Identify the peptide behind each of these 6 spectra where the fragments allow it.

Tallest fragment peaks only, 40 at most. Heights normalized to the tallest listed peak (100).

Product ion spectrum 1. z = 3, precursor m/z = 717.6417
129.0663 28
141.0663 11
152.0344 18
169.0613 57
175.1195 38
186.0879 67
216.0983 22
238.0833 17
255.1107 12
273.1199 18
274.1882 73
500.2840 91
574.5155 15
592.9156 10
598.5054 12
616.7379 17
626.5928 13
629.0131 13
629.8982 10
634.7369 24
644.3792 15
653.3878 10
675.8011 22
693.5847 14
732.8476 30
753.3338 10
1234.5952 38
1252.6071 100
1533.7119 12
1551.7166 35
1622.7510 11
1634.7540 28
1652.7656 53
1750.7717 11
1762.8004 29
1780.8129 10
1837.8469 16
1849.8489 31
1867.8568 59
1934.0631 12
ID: GQSQTSPDHRSDTSS(+79.97)PEVR
Probability correct: 0.65
Alternatives: GQSQTSPDHRSDTS(+79.97)SPEVR (confidence 0.15); GQSQTSPDHRS(+79.97)DTSSPEVR (confidence 0.10)
Too few site-determining ions to place the modification firmly.
Interpreted peaks for the leading candidate: 169.0613 b2-NH3, 175.1195 y1, 186.0879 b2, 216.0983 QS internal, 255.1107 b3-H2O, 273.1199 b3, 274.1882 y2, 500.2840 y4, 675.8011 y11 2+, 732.8476 y13-H3PO4 2+, 1252.6071 y11-H3PO4, 1551.7166 y14-H3PO4, 1652.7656 y15-H3PO4, 1780.8129 y16-H3PO4, 1867.8568 y17-H3PO4

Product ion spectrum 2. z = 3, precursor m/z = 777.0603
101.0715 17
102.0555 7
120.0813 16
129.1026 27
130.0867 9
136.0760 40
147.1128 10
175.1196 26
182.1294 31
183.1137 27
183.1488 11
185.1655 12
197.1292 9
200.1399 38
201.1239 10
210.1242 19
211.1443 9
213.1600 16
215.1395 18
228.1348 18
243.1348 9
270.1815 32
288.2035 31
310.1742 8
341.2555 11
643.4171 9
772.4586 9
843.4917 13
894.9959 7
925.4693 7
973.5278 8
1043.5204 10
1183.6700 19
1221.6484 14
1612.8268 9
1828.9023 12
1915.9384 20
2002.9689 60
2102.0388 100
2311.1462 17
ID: QVVSSSEQLQSYQAEIIELR with a sodium ion in place of a proton (+21.982 Da) (unlocalised)
Probability correct: 0.90
Interpreted peaks: 101.0715 a1, 102.0555 imm E, 136.0760 imm Y, 175.1196 y1, 200.1399 a2, 210.1242 b2-H2O, 215.1395 EI-CO internal, 228.1348 b2, 243.1348 EI internal, 288.2035 y2, 310.1742 b3-NH3, 643.4171 y5, 772.4586 y6, 843.4917 y7, 1221.6484 y10, 1828.9023 y15, 1915.9384 y16, 2002.9689 y17, 2102.0388 y18

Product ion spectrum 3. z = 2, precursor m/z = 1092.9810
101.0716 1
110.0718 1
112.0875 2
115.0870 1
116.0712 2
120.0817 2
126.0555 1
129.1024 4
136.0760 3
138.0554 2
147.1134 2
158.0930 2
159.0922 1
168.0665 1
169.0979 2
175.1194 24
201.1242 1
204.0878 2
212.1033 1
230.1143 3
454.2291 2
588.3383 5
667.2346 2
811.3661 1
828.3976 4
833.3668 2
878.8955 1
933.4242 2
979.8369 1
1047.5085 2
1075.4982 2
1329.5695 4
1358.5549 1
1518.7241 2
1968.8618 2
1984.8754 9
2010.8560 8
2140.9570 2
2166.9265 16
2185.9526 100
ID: AENNSEVGASGYGVPGPTWDR and a sodium ion in place of a proton (+21.982 Da), position not fixed by the fragments
Probability correct: 0.40
Interpreted peaks: 112.0875 imm R-NH3, 136.0760 imm Y, 158.0930 y1-NH3, 159.0922 imm W, 175.1194 y1, 667.2346 b6, 811.3661 y7-NH3, 828.3976 y7, 878.8955 y17 2+, 1518.7241 y15, 1984.8754 y19, 2010.8560 b20

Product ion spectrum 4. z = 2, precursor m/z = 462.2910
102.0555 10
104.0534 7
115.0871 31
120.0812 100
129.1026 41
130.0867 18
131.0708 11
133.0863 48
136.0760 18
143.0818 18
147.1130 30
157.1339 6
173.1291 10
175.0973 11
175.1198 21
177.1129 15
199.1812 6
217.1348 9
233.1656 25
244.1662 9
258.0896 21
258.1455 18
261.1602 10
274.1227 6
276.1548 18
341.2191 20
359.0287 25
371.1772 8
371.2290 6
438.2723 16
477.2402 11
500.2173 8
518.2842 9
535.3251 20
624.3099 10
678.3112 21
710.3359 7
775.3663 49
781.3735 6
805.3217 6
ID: KEKVPPPK isolated at M+1
Probability correct: 0.99
Interpreted peaks: 102.0555 imm E, 129.1026 y1-H2O, 130.0867 y1-NH3, 147.1130 y1, 244.1662 y2, 258.1455 b2, 341.2191 y3, 438.2723 y4

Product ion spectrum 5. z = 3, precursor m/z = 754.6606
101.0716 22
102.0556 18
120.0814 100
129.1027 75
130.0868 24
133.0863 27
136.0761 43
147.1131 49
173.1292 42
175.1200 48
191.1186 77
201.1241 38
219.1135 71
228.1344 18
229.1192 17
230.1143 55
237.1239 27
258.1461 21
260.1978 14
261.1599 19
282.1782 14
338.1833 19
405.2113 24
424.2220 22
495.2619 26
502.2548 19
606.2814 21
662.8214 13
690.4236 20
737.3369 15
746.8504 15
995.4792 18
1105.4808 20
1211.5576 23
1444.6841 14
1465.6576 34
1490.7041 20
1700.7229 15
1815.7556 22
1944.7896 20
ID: AFVEDSEDEDGAGEGGSSLLQK, carrying a sodium ion in place of a proton (+21.982 Da) at an undetermined site
Probability correct: 0.40
Interpreted peaks: 101.0716 imm Q, 102.0556 imm E, 120.0814 imm F, 129.1027 y1-H2O, 130.0868 y1-NH3, 147.1131 y1, 191.1186 a2, 219.1135 b2, 258.1461 y2-NH3, 1700.7229 y17, 1815.7556 y18, 1944.7896 y19

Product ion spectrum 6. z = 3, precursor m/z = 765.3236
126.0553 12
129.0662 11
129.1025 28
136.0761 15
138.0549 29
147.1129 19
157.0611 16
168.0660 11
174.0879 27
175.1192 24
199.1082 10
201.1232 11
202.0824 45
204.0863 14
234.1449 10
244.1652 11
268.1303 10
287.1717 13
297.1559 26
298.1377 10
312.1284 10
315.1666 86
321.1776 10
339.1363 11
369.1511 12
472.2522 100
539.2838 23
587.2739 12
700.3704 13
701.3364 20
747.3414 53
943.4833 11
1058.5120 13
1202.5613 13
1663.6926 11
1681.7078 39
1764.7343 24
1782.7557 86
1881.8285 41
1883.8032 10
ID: NSLVTGGEDDRMSVNS(+79.97)GSSSSK
Probability correct: 0.45
Alternatives: NSLVTGGEDDRMSVNSGS(+79.97)SSSK (confidence 0.15); NSLVTGGEDDRMSVNSGSS(+79.97)SSK (confidence 0.15); NSLVTGGEDDRMS(+79.97)VNSGSSSSK (confidence 0.10)
Too few site-determining ions to place the modification firmly.
Interpreted peaks for the leading candidate: 129.1025 y1-H2O, 147.1129 y1, 174.0879 a2, 201.1232 SL internal, 202.0824 b2, 234.1449 y2, 287.1717 a3, 297.1559 b3-H2O, 298.1377 b3-NH3, 315.1666 b3, 321.1776 y3, 1681.7078 y17-H3PO4, 1782.7557 y18-H3PO4, 1881.8285 y19-H3PO4

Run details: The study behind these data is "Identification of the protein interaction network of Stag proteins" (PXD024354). The biological source of the sample is Homo sapiens. The study maps chromatin-bound STAG1 (SA1) interaction partners in HCT116 cells with and without acute auxin-induced RAD21 (cohesin) degradation. SA1 immunoprecipitations from untreated, auxin-treated, control siRNA and SA1 siRNA cells, plus IgG mock pulldowns, were compared by label-free quantification in three biological replicates. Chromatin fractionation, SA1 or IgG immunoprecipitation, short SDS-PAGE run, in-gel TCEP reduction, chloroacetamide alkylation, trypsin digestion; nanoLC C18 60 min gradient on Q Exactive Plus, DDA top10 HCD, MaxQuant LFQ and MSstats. Enzyme used for proteolysis: trypsin. Processing: isotope clusters collapsed and converted to charge 1; other peaks left as measured.